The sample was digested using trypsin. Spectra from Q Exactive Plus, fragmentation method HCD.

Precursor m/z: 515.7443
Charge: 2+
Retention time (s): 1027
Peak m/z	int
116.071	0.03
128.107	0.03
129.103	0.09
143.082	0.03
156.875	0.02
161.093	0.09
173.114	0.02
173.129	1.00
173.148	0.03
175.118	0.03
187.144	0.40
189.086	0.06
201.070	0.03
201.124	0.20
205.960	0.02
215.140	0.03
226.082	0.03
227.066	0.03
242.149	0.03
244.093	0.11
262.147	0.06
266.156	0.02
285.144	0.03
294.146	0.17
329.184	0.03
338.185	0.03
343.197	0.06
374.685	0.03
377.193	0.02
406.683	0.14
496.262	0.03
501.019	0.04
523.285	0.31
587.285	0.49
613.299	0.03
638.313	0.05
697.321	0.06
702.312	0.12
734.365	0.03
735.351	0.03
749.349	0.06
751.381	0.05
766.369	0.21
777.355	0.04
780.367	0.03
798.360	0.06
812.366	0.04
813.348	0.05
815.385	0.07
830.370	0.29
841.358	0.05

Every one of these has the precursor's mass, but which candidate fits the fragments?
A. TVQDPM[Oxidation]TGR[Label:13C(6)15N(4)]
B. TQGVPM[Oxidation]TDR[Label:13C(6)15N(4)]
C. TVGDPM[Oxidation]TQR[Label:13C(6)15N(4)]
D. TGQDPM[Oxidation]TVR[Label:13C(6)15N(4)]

Best fit: A
Count the b and y ions that match: 8 for A, 0 for B, 2 for C and 0 for D.

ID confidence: 98%
Peak labels:
y2	242.149
y3	343.197
y5	587.285
y5++	294.146
y6	702.312
y7	830.370
b2	201.124
b3	329.184
y5-CH4SO	523.285
y5-CH4SO++	262.147
y5-H2O++	285.144
y6-CH4SO	638.313
y7-CH4SO	766.369
y7-H2O	812.366
y7-NH3	813.348
y7-H2O++	406.683
a2	173.129
int. QD	244.093